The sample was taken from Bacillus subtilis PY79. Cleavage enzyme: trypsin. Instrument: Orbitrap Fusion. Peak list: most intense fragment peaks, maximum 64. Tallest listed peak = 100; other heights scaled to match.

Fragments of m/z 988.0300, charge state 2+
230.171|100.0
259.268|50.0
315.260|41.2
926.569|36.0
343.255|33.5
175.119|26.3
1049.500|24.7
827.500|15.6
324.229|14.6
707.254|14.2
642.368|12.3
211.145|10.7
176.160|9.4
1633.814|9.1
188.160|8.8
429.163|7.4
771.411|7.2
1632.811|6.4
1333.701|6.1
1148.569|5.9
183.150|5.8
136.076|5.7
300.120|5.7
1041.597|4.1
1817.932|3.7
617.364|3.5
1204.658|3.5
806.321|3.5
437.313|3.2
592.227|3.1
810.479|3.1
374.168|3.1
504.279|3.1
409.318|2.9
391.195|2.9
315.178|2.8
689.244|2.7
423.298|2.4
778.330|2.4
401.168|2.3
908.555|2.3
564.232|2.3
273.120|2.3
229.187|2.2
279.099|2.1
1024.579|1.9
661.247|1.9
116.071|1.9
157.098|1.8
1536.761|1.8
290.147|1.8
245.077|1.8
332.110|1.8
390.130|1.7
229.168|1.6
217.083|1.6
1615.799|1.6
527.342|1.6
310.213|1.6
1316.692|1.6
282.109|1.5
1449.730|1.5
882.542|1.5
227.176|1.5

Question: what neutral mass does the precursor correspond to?
The calculation (m/z − 1.00728) × 2 returns 1974.045 Da.

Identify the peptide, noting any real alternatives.
(+229.16)-LPSDEYDVPLLITDR
Probability: 0.99

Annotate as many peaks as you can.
{"136.076": "imm. Y", "175.119": "y1", "183.150": "internal PL-CO", "211.145": "internal PL", "217.083": "internal TD", "227.176": "internal LL", "230.171": "intact tag", "245.077": "internal DE", "273.120": "y2-NH3", "279.099": "internal YD", "282.109": "internal PSD-H2O", "290.147": "y2", "300.120": "internal PSD", "310.213": "internal VPL", "315.260": "a1", "324.229": "internal PLL", "332.110": "internal SDE", "343.255": "b1", "374.168": "y3-NH3", "391.195": "y3", "423.298": "internal VPLL", "429.163": "internal PSDE", "437.313": "internal PLLI", "504.279": "y4", "527.342": "b3", "592.227": "internal PSDEY", "617.364": "y5", "642.368": "b4", "707.254": "internal PSDEYD", "771.411": "b5", "810.479": "y7-NH3", "827.500": "y7", "908.555": "y8-H2O", "926.569": "y8", "1024.579": "y9-NH3", "1041.597": "y9", "1049.500": "b7", "1148.569": "b8", "1204.658": "y10", "1333.701": "y11", "1615.799": "y14-NH3", "1632.811": "y14", "1633.814": "y14 isotope"}

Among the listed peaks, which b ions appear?
b1, b3, b4, b5, b7 and b8.

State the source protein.
Laccase (cotA, P07788), residues 184 to 198.

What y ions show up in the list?
y1, y2, y3, y4, y5, y7, y8, y9, y10, y11 and y14.